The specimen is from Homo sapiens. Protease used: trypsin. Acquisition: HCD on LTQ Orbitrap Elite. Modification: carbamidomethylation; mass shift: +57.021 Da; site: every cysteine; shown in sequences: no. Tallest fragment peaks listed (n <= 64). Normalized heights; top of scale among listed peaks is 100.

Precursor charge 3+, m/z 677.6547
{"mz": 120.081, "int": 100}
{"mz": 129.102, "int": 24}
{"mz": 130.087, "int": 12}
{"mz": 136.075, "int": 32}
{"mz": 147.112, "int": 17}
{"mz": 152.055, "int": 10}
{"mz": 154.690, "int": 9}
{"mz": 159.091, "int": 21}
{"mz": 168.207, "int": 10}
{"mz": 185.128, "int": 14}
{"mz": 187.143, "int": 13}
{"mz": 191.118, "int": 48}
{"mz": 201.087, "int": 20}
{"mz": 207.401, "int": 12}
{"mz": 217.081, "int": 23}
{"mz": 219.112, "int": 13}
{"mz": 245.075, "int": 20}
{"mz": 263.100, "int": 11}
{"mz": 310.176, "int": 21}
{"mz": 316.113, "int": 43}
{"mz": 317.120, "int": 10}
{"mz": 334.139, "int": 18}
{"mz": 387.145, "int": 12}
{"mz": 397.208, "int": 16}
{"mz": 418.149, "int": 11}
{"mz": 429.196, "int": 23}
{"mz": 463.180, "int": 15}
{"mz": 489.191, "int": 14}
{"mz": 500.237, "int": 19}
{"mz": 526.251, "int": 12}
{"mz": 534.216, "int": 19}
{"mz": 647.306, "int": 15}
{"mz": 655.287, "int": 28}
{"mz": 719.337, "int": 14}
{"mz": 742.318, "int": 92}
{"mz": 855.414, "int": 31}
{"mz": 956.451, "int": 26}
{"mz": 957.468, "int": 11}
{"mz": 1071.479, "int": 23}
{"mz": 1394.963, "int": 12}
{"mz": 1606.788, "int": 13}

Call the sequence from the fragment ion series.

The neutral mass calculated from the precursor m/z 677.6547 and charge 3+ is 2029.942 Da.

y fragments, read from the C-terminus, starting with one water and one proton (19.018):
y1 147.112: +128.094 = K
y2 310.176: +163.064 = Y
y3 397.208: +87.032 = S
y4 526.251: +129.043 = E
y5 655.287: +129.036 = E
y6 742.318: +87.031 = S
y7 855.414: +113.096 = L/I
y8 956.451: +101.037 = T
y9 1071.479: +115.028 = D
The last y ion falls 959.47 short of MH+, which corresponds to a gap that this step does not resolve

Here is the b series, read from the N-terminus and starting from a proton (1.007):
b2 219.112: +218.105 = perhaps A + F (order unknown)
b3 334.139: +115.027 = D
b4 463.180: +129.041 = E
b5 534.216: +71.036 = A
b6 647.306: +113.090 = L/I

From b 647.306, y 1071.479 and the neutral mass: 313.17 = a gap that this step does not resolve

What the steps support is {218.105}DEAL{313.17}DTLSEESYK; they leave the rest open. Each L may be isoleucine.

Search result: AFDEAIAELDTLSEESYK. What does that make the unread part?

218.105 = AF (calculated 218.106)
313.17 = AEL (calculated 313.164)
The whole peptide comes to 2029.937 Da, against 2029.942 measured.

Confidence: 99%
Annotation:
| m/z | ion |
|---|---|
| 120.08 | Imm-F |
| 742.32 | y6 |
| 191.12 | a2 |
| 316.11 | int(DEA) |
| 136.08 | Imm-Y |
| 855.41 | y7 |
| 655.29 | y5 |
| 956.45 | y8 |
| 129.10 | y1-H2O |
| 1071.48 | y9 |
| 429.20 | int(DEAI) |
| 217.08 | int(DT) |
| 310.18 | y2 |
| 201.09 | int(EA) |
| 245.08 | int(DE) |
| 534.22 | b5 |
| 334.14 | b3 |
| 147.11 | y1 |
| 397.21 | y3 |
| 647.31 | b6 |
| 463.18 | b4 |
| 185.13 | int(AI) |
| 219.11 | b2 |
| 526.25 | y4 |
| 130.09 | y1-NH3 |
| 263.10 | int(FD) |